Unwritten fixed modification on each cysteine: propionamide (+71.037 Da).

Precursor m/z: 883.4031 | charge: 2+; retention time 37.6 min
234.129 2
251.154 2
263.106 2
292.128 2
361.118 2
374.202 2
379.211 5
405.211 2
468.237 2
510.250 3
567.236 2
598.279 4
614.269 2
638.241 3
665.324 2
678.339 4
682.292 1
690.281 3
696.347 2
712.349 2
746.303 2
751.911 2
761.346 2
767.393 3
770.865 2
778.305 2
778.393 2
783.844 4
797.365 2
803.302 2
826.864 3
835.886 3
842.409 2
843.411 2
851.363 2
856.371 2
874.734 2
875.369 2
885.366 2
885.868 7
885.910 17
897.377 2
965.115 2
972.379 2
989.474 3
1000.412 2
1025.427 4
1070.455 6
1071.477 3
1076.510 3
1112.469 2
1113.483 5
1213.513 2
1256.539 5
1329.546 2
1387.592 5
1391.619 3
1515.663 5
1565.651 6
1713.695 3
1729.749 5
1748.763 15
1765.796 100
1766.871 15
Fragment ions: b_2 (251.154) | b_3 (379.211) | b_4 (510.250) | b_6-H2O (678.339) | b_6 (696.347) | b_7 (767.393) | y_6 (797.365) | y_14++ (826.864) | y_9 (1070.455) | y_11 (1256.539) | y_12 (1387.592) | y_13 (1515.663) | precursor (1765.796)
Ranked matches:
* LHQMSVADSGEYVCR - 90%
Error: -0.4 ppm
Bonds covered: 7 of 14
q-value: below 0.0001
Protein's organism: Homo sapiens
Order taken from the database: S5-V6, D8-S9, G10-R15

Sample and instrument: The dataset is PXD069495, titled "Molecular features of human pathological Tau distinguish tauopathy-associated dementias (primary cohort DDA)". The sample is from Homo sapiens. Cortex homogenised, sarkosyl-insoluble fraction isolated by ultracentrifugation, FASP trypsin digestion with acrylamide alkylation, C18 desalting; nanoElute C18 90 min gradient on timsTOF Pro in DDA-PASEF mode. The protease here was trypsin. MS/MS acquired on timsTOF Pro.